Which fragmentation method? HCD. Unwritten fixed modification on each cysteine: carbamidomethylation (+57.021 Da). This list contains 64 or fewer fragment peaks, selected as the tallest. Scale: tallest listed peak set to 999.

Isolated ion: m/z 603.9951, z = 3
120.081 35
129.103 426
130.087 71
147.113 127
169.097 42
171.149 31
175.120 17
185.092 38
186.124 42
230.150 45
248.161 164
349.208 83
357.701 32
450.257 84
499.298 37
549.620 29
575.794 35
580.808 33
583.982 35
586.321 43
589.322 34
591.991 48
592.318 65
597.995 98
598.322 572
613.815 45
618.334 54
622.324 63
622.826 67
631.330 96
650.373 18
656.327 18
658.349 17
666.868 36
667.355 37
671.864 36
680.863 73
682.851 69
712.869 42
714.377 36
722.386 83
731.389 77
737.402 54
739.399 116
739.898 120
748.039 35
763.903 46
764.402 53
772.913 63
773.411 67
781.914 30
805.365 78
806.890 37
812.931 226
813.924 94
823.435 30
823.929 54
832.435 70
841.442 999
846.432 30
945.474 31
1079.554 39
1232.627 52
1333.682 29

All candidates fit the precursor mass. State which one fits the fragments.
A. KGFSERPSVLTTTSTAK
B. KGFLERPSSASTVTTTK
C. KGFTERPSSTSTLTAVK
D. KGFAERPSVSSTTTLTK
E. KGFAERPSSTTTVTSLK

The answer is KGFLERPSSASTVTTTK, option B.

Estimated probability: 99%
Peaks accounted for: 147.11 -> y1; 248.16 -> y2; 349.21 -> y3; 450.26 -> y4; 650.37 -> y6; 737.40 -> y7; 1079.55 -> y11; 618.33 -> y12^2; 682.85 -> y13^2; 739.40 -> y14^2; 812.93 -> y15^2; 841.44 -> y16^2; 186.12 -> b2; 580.81 -> b11^2; 631.33 -> b12^2; 680.86 -> b13^2; 731.39 -> b14^2; 781.91 -> b15^2; 832.44 -> b16^2; 129.10 -> y1-18; 130.09 -> y1-17; 230.15 -> y2-18; 169.10 -> b2-17; 357.70 -> b6-17^2; 622.32 -> b12-18^2; 671.86 -> b13-18^2; 722.39 -> b14-18^2; 772.91 -> b15-18^2; 823.44 -> b16-18^2; 823.93 -> b16-17^2; 598.00 -> prec-18^3; 598.32 -> prec-17^3; 185.09 -> int(PS); 120.08 -> immonium F; 622.83 -> b12-18^2 13C; 739.90 -> y14^2 13C; 773.41 -> b15-18^2 13C